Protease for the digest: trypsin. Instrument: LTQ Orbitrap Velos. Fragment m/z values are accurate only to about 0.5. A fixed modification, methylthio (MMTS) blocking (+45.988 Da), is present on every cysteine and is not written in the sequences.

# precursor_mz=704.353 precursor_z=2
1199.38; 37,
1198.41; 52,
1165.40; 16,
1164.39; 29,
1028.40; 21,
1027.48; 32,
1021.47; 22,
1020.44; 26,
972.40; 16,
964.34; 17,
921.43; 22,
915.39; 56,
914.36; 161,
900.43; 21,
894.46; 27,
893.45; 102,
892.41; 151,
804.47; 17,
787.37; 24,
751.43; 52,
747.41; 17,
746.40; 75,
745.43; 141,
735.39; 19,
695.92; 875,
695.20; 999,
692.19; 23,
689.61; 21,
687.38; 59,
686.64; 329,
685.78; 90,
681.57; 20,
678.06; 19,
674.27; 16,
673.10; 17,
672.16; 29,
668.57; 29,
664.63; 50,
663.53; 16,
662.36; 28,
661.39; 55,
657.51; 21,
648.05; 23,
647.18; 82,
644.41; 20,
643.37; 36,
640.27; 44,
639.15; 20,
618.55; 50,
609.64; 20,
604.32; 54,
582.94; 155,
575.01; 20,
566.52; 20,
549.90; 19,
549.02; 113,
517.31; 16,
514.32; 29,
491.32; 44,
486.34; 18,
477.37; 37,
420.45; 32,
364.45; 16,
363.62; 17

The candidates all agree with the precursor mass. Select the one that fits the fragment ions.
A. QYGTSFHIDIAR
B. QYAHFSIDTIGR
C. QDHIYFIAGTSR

Choice C, QDHIYFIAGTSR. Totals of matched b and y ions: 1 for A, 4 for B and 13 for C.

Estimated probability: 0.99
What each peak is:
- 477.37: b4-NH3
- 491.32: y5
- 582.94: y10++
- 604.32: y6
- 639.15: b5-H2O
- 640.27: b5-NH3
- 695.20: precursor-H2O++
- 751.43: y7
- 787.37: b6-NH3
- 900.43: b7-NH3
- 914.36: y8
- 915.39: y8 13C